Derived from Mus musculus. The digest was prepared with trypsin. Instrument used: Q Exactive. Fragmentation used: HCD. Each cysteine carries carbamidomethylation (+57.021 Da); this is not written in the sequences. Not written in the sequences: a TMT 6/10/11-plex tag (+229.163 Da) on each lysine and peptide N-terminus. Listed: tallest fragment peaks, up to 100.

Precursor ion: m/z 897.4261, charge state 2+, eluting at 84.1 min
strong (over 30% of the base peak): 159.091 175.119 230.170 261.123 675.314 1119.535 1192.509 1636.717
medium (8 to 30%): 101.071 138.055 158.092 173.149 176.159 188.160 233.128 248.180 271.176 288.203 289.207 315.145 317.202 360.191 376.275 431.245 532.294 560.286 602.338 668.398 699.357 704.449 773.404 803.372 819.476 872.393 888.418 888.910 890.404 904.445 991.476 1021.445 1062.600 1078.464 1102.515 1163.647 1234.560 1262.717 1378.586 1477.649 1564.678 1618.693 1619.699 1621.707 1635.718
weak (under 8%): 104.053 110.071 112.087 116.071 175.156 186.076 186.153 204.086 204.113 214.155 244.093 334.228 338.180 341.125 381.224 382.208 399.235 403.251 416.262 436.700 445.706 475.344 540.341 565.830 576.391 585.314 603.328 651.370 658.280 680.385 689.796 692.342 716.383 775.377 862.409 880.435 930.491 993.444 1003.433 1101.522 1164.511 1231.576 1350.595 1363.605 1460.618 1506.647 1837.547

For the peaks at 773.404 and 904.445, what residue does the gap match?
The residue matching the gap of 131.041 is methionine (M), residue mass 131.040.

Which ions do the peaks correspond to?
175.119 y_1 +R, 288.203 y_2 +I, 416.262 y_3 +Q, 602.338 y_4 +W, 716.383 y_5 +N, 773.404 y_6 +G, 904.445 y_7 +M, 991.476 y_8 +S, 1119.535 y_9 +Q, 1234.560 y_10 +D, 1363.605 y_11 +E, 1477.649 y_12 +N, 317.202 b_1 +S, 431.245 b_2 +N, 560.286 b_3 +E, 675.314 b_4 +D, 803.372 b_5 +Q, 890.404 b_6 +S, 1021.445 b_7 +M, 1078.464 b_8 +G, 1192.509 b_9 +N, 1378.586 b_10 +W, 1506.647 b_11 +Q, 158.092 y_1-NH3, 271.176 y_2-NH3, 399.235 y_3-NH3, 585.314 y_4-NH3, 699.357 y_5-NH3, 1101.522 y_9-H2O, 1102.515 y_9-NH3, 1460.618 y_12-NH3, 872.393 b_6-H2O, 1003.433 b_7-H2O, 289.207 a_1, 403.251 a_2, 532.294 a_3, 775.377 a_5, 862.409 a_6, 993.444 a_7, 1164.511 a_9, 1350.595 a_10, 888.418 precursor-H2O++, 888.910 precursor-NH3++, 244.093 int. NE, 315.145 int. WQ, 101.071 immonium Q, 104.053 immonium M, 112.087 immonium R-NH3, 159.091 immonium W, 230.170 tag ion

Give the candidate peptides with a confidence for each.
SNEDQSMGNWQIR
Reliability: 99%